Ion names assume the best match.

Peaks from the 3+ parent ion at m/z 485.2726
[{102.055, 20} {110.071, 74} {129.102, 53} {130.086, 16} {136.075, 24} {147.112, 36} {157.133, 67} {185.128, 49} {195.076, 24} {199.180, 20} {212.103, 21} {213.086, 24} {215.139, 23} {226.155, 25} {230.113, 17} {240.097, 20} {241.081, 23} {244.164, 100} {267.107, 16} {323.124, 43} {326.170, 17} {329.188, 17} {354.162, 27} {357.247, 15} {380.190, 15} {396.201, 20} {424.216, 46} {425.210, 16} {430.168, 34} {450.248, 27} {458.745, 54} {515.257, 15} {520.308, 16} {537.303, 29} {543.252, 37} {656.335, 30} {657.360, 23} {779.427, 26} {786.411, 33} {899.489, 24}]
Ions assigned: immonium E = 102.055; immonium H = 110.071; y1-H2O = 129.102; y1-NH3 = 130.086; immonium Y = 136.075; y1 = 147.112; internal-IA-CO = 157.133; internal-IA = 185.128; y2-H2O = 226.155; a2 = 230.113; b2-H2O = 240.097; b2-NH3 = 241.081; y2 = 244.164; internal-EH = 267.107; y5^2+ = 329.188; b3-NH3 = 354.162; y3 = 357.247; internal-IEH = 380.190; b4-H2O = 424.216; internal-EHY = 430.168; y7^2+ = 450.248; b8-H2O^2+ = 458.745; y4 = 520.308; b5-H2O = 537.303; internal-IEHY = 543.252; y5 = 657.360; b7-H2O = 779.427; y6 = 786.411; y7 = 899.489
Candidate: QEIAIIEHYLPK [99%]
Modified residues: none
Molecular formula: C68H108N16O19
Theoretical neutral mass: 1452.7977 Da
Precursor mass error: -1.2 ppm
Intensity explained: 79%
Bonds covered: 7 of 11
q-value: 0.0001
Neutral mass: 1452.796 Da
Order not fixed by the main ion series: Q1-I5

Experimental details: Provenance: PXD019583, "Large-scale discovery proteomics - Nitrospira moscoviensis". This sample is of Nitrospira moscoviensis origin. Peptides were generated by digestion with trypsin. Data were collected on Q Exactive.